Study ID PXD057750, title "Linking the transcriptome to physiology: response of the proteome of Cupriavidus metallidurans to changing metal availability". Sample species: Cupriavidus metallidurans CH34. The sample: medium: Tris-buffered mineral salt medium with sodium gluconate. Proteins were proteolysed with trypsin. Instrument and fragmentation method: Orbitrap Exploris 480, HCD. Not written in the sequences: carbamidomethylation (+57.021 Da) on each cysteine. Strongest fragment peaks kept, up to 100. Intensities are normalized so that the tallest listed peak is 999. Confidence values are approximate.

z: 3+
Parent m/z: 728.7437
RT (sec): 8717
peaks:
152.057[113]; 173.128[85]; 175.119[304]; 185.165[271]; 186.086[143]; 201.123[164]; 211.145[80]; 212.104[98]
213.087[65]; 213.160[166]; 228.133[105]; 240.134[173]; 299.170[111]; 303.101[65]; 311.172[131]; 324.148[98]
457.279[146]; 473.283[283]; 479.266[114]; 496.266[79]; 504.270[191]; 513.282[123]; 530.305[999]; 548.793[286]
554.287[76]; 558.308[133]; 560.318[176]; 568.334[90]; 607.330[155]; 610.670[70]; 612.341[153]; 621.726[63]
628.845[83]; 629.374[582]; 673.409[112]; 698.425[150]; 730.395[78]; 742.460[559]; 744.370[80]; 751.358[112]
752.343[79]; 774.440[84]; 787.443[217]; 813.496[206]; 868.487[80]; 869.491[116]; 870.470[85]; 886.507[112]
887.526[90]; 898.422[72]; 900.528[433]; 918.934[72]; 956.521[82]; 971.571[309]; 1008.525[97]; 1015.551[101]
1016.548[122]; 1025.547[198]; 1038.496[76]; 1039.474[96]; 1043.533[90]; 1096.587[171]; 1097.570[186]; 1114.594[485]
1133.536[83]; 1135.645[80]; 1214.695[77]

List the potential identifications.
1. IPFVLQGNSSAVASALVGAINR, firm, 99%

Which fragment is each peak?
  175.119 y1
  473.283 y4
  530.305 y5
  629.374 y6
  742.460 y7
  813.496 y8
  900.528 y9
  971.571 y10
  211.145 b2
  457.279 b4
  698.425 b6
  869.491 b8
  956.521 b9
  1114.594 b11
  513.282 y5-17
  612.341 y6-17
  1025.547 b10-18
  1096.587 b11-18
  1097.570 b11-17
  185.165 int VL-28
  186.086 int QG
  213.160 int VL
  228.133 int IN
  299.170 int LQG

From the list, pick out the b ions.
b2, b4, b6, b8, b9 and b11.

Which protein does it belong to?
ABC-type transporter, periplasmic component: HAAT family (Rmet_0920, Q1LPX0), residues 95 to 116.

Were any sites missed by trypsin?
The peptide contains none.

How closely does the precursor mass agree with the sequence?
That is an error of +1.4 ppm, since the calculated m/z is 728.7427.